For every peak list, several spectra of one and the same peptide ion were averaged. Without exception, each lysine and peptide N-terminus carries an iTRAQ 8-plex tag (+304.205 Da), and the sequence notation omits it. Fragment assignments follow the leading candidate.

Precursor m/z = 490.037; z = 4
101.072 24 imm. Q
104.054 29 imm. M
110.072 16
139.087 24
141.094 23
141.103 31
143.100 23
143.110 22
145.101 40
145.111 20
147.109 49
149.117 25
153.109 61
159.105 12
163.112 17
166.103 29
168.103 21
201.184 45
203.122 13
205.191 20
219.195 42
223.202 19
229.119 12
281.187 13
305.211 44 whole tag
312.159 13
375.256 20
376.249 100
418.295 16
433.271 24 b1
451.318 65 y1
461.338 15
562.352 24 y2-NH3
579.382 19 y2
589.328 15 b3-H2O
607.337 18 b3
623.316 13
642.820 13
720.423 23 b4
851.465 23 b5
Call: QSSLMVESLVQK
P(correct): 99%
Lower-ranked matches: -
PTMs: only the fixed ones
Elemental formula: C71[13C]14H149N21[15N]2O26S
Protein match: 5'-methylthioadenosine/S-adenosylhomocysteine nucleosidase (mtnN, P0AF12)
Location: 217-228

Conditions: Biological source: Escherichia coli. Fragmentation mode: HCD.